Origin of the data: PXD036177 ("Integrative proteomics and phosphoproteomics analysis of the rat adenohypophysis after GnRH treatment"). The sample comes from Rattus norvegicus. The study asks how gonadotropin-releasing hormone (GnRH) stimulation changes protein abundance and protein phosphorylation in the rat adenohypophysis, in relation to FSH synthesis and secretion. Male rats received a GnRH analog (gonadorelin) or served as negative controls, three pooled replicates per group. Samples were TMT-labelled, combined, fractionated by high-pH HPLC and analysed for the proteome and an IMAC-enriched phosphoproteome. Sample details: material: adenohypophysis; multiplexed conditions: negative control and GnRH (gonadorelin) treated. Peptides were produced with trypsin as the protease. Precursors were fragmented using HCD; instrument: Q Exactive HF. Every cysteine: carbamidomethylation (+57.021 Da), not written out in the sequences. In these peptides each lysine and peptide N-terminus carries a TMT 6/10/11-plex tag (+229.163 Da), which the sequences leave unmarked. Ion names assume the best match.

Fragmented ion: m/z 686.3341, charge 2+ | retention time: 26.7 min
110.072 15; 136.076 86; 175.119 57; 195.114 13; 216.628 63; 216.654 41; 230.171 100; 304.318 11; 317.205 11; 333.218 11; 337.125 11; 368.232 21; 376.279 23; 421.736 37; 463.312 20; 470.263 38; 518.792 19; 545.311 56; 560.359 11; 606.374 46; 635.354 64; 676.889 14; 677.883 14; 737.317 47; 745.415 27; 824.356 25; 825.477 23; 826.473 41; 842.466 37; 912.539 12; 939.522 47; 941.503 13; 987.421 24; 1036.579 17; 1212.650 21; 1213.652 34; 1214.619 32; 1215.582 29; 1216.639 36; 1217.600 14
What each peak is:
175.119: y1+ +R
635.354: y5+
737.317: b4+
824.356: b5+ +S
987.421: b6+ +Y
368.232: y3-NH3+
333.218: a1+
136.076: imm Y
230.171: intact tag
Call: MTCDSYPIR 0.98
PTMs: only the fixed ones; Molecular formula: C55[13C]4H95N14[15N]O18S2; Calculated monoisotopic mass: 1370.6525 Da; Matched intensity: 34%; Cleavages seen: 4 of 8; Neutral mass: 1370.654 Da